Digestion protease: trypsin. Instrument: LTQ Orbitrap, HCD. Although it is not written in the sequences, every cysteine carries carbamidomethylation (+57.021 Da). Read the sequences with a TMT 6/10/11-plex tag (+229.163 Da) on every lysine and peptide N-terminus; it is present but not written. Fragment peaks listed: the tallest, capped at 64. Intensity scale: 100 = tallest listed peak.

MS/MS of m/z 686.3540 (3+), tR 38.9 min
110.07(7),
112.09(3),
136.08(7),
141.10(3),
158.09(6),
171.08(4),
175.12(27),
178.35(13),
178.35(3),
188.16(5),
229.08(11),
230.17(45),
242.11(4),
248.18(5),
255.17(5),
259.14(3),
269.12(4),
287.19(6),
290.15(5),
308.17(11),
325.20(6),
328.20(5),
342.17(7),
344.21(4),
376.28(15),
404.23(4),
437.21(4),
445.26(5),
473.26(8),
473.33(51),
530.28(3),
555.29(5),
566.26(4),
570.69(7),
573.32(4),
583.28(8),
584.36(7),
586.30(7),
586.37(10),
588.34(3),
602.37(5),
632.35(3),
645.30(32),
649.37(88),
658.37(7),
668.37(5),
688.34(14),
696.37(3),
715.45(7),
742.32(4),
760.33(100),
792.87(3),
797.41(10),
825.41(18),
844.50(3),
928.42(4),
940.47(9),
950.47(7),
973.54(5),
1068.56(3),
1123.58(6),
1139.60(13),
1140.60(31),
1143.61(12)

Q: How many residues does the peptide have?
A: Residues: 15.

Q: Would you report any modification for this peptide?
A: No modifications to list.

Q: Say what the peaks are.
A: 376.28 [y1 +K], 473.33 [y2 +P], 602.37 [y3 +E], 715.45 [y4 +L], 844.50 [y5 +E], 973.54 [y6 +E], 649.37 [y9^2 +PAR], 287.19 [b1 +G], 344.21 [b2 +G], 473.26 [b3 +E], 530.28 [b4 +G], 645.30 [b5 +D], 760.33 [b6 +D], 928.42 [b8 +PA], 792.87 [b13^2], 584.36 [y3-18], 742.32 [b6-18], 445.26 [a3], 325.20 [PAR internal], 583.28 [PAREE internal], 696.37 [PAREEL internal], 112.09 [imm R-17], 230.17 [whole tag]

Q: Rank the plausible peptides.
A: GGEGDDPAREELEPK (very high, 99%)

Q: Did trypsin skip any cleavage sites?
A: 1; cleavage was missed after R9.

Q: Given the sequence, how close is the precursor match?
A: From the calculated m/z, 686.3566, an error of -3.7 ppm follows.

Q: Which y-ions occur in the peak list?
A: y1, y2, y3, y4, y5, y6 and y9.